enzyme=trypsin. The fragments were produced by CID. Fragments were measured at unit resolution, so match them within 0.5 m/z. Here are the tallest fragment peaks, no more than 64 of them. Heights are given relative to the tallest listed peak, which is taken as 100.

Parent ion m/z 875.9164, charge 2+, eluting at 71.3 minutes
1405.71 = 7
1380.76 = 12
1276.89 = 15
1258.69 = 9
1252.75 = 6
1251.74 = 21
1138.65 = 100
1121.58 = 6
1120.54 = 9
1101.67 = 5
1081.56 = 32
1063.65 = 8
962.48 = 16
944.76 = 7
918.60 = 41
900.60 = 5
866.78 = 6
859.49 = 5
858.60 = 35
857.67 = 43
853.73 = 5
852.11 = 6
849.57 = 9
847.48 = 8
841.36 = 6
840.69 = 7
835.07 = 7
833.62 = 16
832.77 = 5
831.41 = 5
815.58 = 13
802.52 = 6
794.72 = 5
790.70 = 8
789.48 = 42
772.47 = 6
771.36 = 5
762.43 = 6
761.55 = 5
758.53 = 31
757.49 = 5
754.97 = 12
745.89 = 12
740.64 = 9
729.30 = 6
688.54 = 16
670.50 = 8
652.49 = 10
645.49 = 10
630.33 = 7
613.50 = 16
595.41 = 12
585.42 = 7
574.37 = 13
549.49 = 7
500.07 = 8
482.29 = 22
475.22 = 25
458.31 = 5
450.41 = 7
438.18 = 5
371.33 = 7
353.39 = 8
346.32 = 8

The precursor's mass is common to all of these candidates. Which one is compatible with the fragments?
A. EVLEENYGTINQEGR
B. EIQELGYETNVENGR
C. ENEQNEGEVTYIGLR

Answer: B (EIQELGYETNVENGR).

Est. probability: 99%
What each peak is:
y3	346.32
y4	475.22
y5	574.37
y6	688.54
y7	789.48
y8	918.60
y9	1081.56
y10	1138.65
y11	1251.74
y12	1380.76
y13++	754.97
b3	371.33
b5	613.50
b7	833.62
b8	962.48
b11	1276.89
b12	1405.71
y4-NH3	458.31
y7-H2O	771.36
y7-NH3	772.47
y8-H2O	900.60
y10-H2O	1120.54
b3-H2O	353.39
b4-H2O	482.29
b5-H2O	595.41
b6-H2O	652.49
b7-H2O	815.58
b8-H2O	944.76
b11-H2O	1258.69
a5	585.42
y11 isotope	1252.75